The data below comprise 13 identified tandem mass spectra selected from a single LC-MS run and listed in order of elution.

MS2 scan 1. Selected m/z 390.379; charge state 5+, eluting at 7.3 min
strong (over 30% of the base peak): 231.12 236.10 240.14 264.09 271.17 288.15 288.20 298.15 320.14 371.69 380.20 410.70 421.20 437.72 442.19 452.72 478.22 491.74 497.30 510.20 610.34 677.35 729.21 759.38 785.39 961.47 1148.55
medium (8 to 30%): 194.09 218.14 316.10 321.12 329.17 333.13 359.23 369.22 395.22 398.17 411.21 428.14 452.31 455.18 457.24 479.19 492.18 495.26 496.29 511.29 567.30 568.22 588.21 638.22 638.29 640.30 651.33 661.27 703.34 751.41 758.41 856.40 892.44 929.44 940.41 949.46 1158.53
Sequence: SGVYKHEAGDM[+15.9949]M[+15.9949]GGHAIR - strong
Peaks accounted for: {"240.14": "y4-NH3++", "271.17": "y2-NH3", "288.20": "y2", "452.72": "y8++", "496.29": "y4", "610.34": "y6", "661.27": "b12-NH3++", "929.44": "b9"}

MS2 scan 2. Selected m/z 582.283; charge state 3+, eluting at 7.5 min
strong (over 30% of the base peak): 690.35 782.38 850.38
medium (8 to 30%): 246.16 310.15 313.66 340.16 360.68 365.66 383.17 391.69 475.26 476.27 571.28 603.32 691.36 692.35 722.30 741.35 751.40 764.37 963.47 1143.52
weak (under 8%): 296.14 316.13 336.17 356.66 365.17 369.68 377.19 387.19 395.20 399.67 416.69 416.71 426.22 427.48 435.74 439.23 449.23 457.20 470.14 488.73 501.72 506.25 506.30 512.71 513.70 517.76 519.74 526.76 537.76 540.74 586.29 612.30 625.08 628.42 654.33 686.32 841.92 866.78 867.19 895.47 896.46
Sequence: KHEATSQLC[+57.0215]SQTQAR - very strong
Peaks accounted for: {"246.16": "y2", "377.19": "b3-H2O", "383.17": "b7-NH3++", "391.69": "b7++", "395.20": "b3", "416.69": "y7-H2O++", "439.23": "b8-H2O++", "475.26": "y4", "519.74": "b9-NH3++", "537.76": "y9-NH3++", "586.29": "y5-NH3", "603.32": "y5", "654.33": "b6", "686.32": "b12++", "690.35": "y6", "741.35": "b13-H2O++", "764.37": "b7-H2O", "782.38": "b7", "850.38": "y7", "895.47": "b8", "963.47": "y8"}

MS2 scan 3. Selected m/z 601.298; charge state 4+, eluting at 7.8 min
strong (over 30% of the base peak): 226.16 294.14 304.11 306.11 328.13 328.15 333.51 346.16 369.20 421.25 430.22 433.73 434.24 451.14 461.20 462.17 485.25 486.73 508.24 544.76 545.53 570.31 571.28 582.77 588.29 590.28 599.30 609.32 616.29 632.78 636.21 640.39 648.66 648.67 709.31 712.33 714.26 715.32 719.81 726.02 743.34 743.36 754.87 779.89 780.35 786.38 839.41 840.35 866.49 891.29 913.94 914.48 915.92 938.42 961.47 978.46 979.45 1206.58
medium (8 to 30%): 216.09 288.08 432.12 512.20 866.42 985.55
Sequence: AHHLIGAGHSSEVKPM[+15.9949]TQTEQK - strong
Peaks accounted for: {"328.15": "b3-H2O", "346.16": "b3", "590.28": "b12-H2O++", "599.30": "b12++", "616.29": "y5-NH3", "648.66": "y18+++", "754.87": "y13++", "915.92": "y17++", "978.46": "y8"}

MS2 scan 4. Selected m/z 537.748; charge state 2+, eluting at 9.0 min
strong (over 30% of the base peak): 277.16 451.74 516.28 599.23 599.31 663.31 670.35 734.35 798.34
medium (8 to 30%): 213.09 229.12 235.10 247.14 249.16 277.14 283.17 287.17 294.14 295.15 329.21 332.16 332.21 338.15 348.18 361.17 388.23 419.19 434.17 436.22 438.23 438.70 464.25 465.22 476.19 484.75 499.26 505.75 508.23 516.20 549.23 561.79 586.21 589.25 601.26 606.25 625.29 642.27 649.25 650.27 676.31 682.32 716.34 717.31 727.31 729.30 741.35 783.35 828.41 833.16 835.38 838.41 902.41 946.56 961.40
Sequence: LYAM[+15.9949]QTGM[+15.9949]K - strong
Peaks accounted for: {"249.16": "a2", "277.16": "b2", "287.17": "y3-CH4SO", "294.14": "y2", "348.18": "b3", "516.28": "y5-CH4SO", "606.25": "b5-NH3", "663.31": "y6-CH4SO", "727.31": "y6", "734.35": "y7-CH4SO", "798.34": "y7", "961.40": "y8"}

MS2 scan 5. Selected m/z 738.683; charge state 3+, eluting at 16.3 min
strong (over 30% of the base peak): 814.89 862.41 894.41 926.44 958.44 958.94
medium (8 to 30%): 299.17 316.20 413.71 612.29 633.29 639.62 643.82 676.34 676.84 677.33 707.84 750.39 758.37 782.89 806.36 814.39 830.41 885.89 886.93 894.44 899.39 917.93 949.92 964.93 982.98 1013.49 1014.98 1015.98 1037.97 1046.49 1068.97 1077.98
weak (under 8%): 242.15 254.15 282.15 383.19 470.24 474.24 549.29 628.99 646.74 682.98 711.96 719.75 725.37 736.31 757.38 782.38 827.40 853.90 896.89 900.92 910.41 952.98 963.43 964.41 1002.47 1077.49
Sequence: ANLQC[+57.0215]NVEM[+15.9949]QAINM[+15.9949]HRPR - strong
Peaks accounted for: {"282.15": "b3-NH3", "299.17": "b3", "413.71": "y6++", "470.24": "y7++", "707.84": "y11++", "725.37": "y12-CH4SO++", "757.38": "y12++", "814.39": "y13++", "814.89": "y13++ 13C", "862.41": "y14-CH4SO++", "885.89": "y14-NH3++", "894.41": "y14++", "926.44": "y15-CH4SO++", "949.92": "y15-NH3++", "958.44": "y15++", "958.94": "y15++ 13C", "963.43": "b16-NH3++", "982.98": "y16-CH4SO++", "1014.98": "y16++"}

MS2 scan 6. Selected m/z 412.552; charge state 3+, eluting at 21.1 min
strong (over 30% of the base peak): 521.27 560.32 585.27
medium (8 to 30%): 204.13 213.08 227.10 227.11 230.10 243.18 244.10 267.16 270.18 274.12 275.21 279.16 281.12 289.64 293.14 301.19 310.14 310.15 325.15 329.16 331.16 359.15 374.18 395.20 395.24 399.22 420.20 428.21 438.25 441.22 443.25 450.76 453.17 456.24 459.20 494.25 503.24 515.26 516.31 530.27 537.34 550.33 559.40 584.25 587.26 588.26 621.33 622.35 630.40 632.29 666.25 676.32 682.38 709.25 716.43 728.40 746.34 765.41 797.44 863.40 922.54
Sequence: [-17.0265]-QM[+15.9949]VIDVLHPGK - strong
Peaks accounted for: {"204.13": "y2", "301.19": "y3", "438.25": "y4", "765.41": "y7"}

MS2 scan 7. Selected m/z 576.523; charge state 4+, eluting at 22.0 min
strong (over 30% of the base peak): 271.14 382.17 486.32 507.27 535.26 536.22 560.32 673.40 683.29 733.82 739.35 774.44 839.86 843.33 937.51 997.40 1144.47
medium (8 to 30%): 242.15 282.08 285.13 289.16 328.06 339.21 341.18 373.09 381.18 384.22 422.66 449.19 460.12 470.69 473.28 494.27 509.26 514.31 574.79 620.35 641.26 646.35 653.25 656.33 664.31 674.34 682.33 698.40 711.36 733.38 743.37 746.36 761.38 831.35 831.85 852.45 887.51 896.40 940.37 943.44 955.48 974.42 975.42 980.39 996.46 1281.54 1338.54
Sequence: LQAAQLPDKGHFGPC[+57.0215]FSC[+57.0215]NR - very strong
Peaks accounted for: {"242.15": "b2", "271.14": "internal QAA", "289.16": "y2", "384.22": "b4", "449.19": "y3", "470.69": "y7++", "494.27": "b5-H2O", "535.26": "internal PDKGH", "536.22": "y4", "641.26": "y10++", "664.31": "y17+++", "682.33": "internal PDKGHF", "683.29": "y5", "733.82": "y12++", "831.35": "y14-NH3++", "831.85": "y14-NH3++ 13C", "839.86": "y14++", "843.33": "y6", "896.40": "y15++", "940.37": "y7", "997.40": "y8", "1144.47": "y9", "1281.54": "y10", "1338.54": "y11"}

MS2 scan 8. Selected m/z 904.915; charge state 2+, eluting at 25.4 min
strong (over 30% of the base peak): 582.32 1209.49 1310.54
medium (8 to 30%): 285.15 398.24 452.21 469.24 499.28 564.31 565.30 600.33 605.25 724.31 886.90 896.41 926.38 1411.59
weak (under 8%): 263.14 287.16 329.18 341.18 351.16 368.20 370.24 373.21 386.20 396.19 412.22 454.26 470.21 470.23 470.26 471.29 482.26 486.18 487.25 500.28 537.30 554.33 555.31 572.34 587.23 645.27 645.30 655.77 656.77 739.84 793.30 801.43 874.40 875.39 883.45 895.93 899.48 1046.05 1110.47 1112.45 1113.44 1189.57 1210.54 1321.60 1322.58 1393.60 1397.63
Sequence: GLNLTTPGESDGFC[+57.0215]ANR - strong
Peaks accounted for: {"285.15": "b3", "329.18": "internal NLT", "370.24": "a4", "398.24": "b4", "471.29": "a5", "482.26": "b5-NH3", "486.18": "internal PGESD", "499.28": "b5", "572.34": "a6", "582.32": "b6-H2O", "600.33": "b6", "605.25": "y11++", "655.77": "y12++", "724.31": "y6", "883.45": "b9", "895.93": "precursor-H2O++", "896.41": "precursor-NH3++", "926.38": "y8", "1112.45": "y10", "1113.44": "y10 13C", "1209.49": "y11", "1310.54": "y12", "1393.60": "y13-H2O", "1411.59": "y13"}

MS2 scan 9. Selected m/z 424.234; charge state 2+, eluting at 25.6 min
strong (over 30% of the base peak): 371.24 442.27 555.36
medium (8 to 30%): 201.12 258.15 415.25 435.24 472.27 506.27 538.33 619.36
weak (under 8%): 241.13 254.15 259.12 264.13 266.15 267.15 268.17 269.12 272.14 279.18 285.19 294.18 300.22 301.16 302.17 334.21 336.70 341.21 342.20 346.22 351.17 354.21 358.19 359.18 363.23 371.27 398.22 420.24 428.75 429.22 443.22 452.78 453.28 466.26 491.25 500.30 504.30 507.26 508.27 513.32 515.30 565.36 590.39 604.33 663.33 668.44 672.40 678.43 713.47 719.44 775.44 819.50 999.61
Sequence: DLLALM[+15.9949]R - strong
Peaks accounted for: {"201.12": "a2", "258.15": "y2-CH4SO", "342.20": "b3", "371.24": "y3-CH4SO", "435.24": "y3", "442.27": "y4-CH4SO", "506.27": "y4", "555.36": "y5-CH4SO", "619.36": "y5"}

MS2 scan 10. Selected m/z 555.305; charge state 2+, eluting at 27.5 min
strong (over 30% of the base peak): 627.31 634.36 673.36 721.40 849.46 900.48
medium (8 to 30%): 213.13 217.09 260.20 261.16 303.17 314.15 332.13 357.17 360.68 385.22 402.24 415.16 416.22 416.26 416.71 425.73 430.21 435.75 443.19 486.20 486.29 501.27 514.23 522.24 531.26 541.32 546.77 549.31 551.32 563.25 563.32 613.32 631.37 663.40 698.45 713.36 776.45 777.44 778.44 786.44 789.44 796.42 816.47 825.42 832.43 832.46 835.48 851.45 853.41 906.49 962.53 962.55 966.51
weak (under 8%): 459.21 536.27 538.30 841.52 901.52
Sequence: FLQSAFLQR - very strong
Peaks accounted for: {"261.16": "b2", "303.17": "y2", "416.22": "y7-H2O++", "416.26": "y3", "416.71": "y7-NH3++", "459.21": "b4-NH3", "563.32": "y4", "634.36": "y5", "721.40": "y6", "789.44": "b7-H2O", "832.43": "y7-NH3", "849.46": "y7", "962.53": "y8"}

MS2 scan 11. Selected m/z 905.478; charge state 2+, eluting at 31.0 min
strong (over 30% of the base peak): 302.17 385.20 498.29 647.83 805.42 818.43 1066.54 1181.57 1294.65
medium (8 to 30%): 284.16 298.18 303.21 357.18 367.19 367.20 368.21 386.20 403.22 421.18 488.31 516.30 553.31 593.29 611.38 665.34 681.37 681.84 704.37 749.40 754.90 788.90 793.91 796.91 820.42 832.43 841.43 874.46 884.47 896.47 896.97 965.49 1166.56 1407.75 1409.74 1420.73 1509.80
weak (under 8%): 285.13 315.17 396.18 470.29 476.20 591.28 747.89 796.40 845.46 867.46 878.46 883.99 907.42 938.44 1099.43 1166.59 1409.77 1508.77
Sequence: SITTIIDTFHQYSRK - very strong
Peaks accounted for: {"284.16": "b3-H2O", "285.13": "internal FH", "302.17": "b3", "385.20": "b4-H2O", "403.22": "b4", "488.31": "a5", "498.29": "b5-H2O", "516.30": "b5", "553.31": "y4", "591.28": "y9++", "611.38": "b6-H2O", "647.83": "y10++", "681.37": "y5", "704.37": "y11++", "754.90": "y12++", "796.40": "y13-H2O++", "796.91": "y13-NH3++", "805.42": "y13++", "818.43": "y6", "832.43": "b14++", "845.46": "b8", "896.47": "precursor-H2O++", "896.97": "precursor-NH3++", "965.49": "y7", "1066.54": "y8", "1181.57": "y9", "1294.65": "y10", "1407.75": "y11", "1420.73": "b12", "1508.77": "y12"}

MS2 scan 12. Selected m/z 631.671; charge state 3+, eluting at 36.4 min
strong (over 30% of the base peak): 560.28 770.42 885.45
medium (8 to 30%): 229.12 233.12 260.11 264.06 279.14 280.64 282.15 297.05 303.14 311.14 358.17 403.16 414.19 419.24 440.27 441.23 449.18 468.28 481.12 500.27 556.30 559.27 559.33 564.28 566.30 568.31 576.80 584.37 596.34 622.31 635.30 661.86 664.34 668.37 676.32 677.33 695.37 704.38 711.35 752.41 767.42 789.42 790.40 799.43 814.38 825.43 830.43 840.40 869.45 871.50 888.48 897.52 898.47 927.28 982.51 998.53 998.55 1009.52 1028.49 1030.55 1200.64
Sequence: VAETGPLNLIDPIHEFK - strong
Peaks accounted for: {"280.64": "y4++", "282.15": "b3-H2O", "556.30": "y9++", "560.28": "y4", "668.37": "b7", "752.41": "y6-H2O", "770.42": "y6", "885.45": "y7", "888.48": "y16-H2O++", "998.53": "y8"}

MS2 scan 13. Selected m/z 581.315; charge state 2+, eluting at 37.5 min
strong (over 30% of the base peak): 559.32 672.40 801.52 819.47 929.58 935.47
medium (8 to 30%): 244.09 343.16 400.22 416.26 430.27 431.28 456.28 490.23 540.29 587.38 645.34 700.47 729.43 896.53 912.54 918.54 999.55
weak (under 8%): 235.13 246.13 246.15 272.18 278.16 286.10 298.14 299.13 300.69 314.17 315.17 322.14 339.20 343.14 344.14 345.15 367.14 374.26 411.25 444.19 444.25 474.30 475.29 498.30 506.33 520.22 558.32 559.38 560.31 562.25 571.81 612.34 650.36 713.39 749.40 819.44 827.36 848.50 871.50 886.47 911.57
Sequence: GADVFLEALAR - very strong
Peaks accounted for: {"244.09": "b3", "314.17": "internal LEA", "315.17": "a4", "343.16": "b4", "490.23": "b5", "559.32": "y5", "672.40": "y6", "819.47": "y7", "918.54": "y8"}
Probably mixed in: DIDAFWLQR (2+, m/z 582.29): y3 416.26, b5 562.25, y5 749.40, y7 935.47

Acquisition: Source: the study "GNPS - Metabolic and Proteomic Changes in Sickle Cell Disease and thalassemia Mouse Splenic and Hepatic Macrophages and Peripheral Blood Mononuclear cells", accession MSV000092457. The sample derives from Mus musculus. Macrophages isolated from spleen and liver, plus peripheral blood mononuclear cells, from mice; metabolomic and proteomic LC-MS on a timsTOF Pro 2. Conditions of this sample: material: spleen macrophages; health: beta-thalassemia; genotype: Hbbth3/+ (heterozygous beta1/beta2 globin deletion). The peptides result from digestion with trypsin. The mass spectrometer was timsTOF Pro 2.